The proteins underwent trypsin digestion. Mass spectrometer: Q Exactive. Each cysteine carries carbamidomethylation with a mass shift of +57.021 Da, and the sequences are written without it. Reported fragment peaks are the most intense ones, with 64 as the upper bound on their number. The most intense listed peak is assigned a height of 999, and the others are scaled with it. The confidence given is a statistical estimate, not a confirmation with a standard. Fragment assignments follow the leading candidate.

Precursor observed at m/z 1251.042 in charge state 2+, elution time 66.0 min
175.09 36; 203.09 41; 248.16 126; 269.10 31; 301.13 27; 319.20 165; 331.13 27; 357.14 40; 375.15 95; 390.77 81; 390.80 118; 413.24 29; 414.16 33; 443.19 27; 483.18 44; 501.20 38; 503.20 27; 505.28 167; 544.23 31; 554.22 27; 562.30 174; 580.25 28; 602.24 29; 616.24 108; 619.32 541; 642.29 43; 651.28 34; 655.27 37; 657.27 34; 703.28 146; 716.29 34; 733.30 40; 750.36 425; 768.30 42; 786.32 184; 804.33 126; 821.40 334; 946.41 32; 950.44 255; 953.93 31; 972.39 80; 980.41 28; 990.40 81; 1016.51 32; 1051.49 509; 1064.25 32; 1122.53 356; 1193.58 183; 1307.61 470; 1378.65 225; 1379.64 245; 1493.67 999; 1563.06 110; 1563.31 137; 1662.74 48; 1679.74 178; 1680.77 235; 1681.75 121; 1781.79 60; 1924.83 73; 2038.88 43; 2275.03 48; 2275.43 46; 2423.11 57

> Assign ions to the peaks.
248.16 -> y2 +TK, 319.20 -> y3 +A, 505.28 -> y4 +W, 562.30 -> y5 +G, 619.32 -> y6 +G, 750.36 -> y7 +M, 821.40 -> y8 +A, 950.44 -> y9 +E, 1051.49 -> y10 +T, 1122.53 -> y11 +A, 1307.61 -> y13 +NA, 1378.65 -> y14 +A, 1493.67 -> y15 +N[Deamidated], 1679.74 -> y16 +W, 203.09 -> b2 +AM, 616.24 -> b7-H2O, 703.28 -> b8-H2O, 804.33 -> b9-H2O, 990.40 -> b10-H2O, 175.09 -> a2, 301.13 -> int(GGW), 331.13 -> int(GTDG), 375.15 -> int(TGTD), 1379.64 -> y14+i

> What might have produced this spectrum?
AMTGTDGSTWN[Deamidated]ANAATEAMGGWATK
P(correct): 95%

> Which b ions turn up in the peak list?
b2.

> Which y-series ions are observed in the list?
y2, y3, y4, y5, y6, y7, y8, y9, y10, y11, y13, y14, y15 and y16.